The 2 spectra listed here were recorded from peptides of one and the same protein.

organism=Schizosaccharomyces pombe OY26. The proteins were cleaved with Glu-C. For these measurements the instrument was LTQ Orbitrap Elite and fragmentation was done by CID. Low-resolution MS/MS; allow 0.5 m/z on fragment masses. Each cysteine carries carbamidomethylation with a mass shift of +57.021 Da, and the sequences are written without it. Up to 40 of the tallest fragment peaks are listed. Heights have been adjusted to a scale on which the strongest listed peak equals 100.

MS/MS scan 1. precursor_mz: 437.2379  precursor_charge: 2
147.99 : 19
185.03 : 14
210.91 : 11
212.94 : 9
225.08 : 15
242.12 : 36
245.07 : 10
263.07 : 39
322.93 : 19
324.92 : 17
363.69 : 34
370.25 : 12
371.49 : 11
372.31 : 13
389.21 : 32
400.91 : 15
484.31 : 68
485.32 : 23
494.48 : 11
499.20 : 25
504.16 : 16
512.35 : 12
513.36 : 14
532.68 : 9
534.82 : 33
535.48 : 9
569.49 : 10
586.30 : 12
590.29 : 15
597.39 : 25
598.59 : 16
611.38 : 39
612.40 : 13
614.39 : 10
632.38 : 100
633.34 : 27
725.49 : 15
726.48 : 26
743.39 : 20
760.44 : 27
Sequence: IQKAAVDE
Confidence in the match: 99%
Peaks accounted for: y1+ at 147.99, y2+ at 263.07, y5+ at 504.16, y6+ at 632.38, y7+ at 760.44, b2+ at 242.12, b3+ at 370.25, b5+ at 512.35, b6+ at 611.38, b7+ at 726.48, b7++ at 363.69, y2-H2O+ at 245.07, y7-NH3+ at 743.39, b2-NH3+ at 225.08, b6+ M+1 at 612.40, y6+ M+1 at 633.34

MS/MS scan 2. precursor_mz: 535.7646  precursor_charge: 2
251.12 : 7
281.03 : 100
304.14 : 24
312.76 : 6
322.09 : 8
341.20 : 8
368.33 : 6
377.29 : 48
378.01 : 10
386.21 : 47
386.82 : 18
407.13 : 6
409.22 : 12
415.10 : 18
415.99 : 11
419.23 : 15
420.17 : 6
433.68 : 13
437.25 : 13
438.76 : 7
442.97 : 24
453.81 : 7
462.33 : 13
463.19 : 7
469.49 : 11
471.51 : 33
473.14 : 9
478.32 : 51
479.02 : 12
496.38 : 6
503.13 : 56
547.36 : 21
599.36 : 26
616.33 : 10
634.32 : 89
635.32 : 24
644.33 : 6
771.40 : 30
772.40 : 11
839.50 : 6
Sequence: DALHSKDRE
Confidence in the match: 99%
Peaks accounted for: y2+ at 304.14, y3+ at 419.23, y4+ at 547.36, y5+ at 634.32, y6+ at 771.40, y6++ at 386.21, y7++ at 442.97, y8++ at 478.32, b4+ at 437.25, b8++ at 462.33, y5-H2O+ at 616.33, a4+ at 409.22, y3+ M+1 at 420.17, y6+ M+1 at 772.40

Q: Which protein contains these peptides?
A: Endocytosis protein end4 (end4, Q9P6L5).

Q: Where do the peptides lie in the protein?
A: DALHSKDRE (609-617), IQKAAVDE (645-652).

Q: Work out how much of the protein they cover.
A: 17 of 1102 residues covered (2%).